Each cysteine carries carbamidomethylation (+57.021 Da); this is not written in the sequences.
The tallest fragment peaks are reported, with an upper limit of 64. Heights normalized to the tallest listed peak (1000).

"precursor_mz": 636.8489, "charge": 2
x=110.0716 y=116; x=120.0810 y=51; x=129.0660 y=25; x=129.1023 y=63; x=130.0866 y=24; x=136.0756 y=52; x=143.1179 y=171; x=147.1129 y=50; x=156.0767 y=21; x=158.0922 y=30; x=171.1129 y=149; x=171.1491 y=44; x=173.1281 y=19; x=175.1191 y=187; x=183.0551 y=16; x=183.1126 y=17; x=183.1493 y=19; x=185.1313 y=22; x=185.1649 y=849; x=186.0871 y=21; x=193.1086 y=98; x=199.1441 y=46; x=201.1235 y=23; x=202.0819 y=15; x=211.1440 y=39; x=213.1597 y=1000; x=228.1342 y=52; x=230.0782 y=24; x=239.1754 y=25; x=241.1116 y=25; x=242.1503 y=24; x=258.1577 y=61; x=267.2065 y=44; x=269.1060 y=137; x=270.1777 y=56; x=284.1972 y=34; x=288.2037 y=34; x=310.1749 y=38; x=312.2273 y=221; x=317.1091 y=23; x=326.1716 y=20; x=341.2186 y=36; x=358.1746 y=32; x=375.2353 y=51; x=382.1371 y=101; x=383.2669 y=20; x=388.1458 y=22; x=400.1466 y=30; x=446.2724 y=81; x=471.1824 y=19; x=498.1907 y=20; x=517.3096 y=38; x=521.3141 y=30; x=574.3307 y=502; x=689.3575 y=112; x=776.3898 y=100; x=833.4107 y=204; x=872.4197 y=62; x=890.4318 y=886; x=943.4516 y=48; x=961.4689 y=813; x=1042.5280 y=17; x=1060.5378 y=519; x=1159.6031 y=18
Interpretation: LVVAGGSDGAASLR
P(correct): 99%
Chemical formula: C53H93N17O19
Monoisotopic mass: 1271.6834 Da
Explained intensity: 83%
Bonds covered: 13 of 13
Precursor neutral mass: 1271.683 Da
Order not shown by the fragments: none
Ion assignments: int AG = 129.0660, int VA-CO = 143.1179, y1-NH3 = 158.0922, int VA = 171.1129, int VV-CO = 171.1491, int SL-CO = 173.1281, y1 = 175.1191, int SL-H2O = 183.1126, a2 = 185.1649, int AGG = 186.0871, int VV = 199.1441, int SL = 201.1235, int GGS = 202.0819, b2 = 213.1597, int VAG = 228.1342, y2 = 288.2037, b3 = 312.2273, int GGSD = 317.1091, y3 = 375.2353, b4 = 383.2669, y4 = 446.2724, y5 = 517.3096, y6 = 574.3307, y7 = 689.3575, y8 = 776.3898, y9 = 833.4107, y10-H2O = 872.4197, y10 = 890.4318, y11-H2O = 943.4516, y11 = 961.4689, y12-H2O = 1042.5280, y12 = 1060.5378, y13 = 1159.6031

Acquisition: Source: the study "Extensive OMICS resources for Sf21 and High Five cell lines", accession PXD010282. The study's record names Spodoptera frugiperda and Trichoplusia ni. Experimental condition: strain: Sf21; material: cells; extract: tryptic peptides, high pH reversed-phase prefractionated; method: MaxQuant Andromeda peak list, HCD FTMS. Protein cleavage by trypsin. Fragment peaks have been charge-reduced to 1+ wherever their charge could be determined.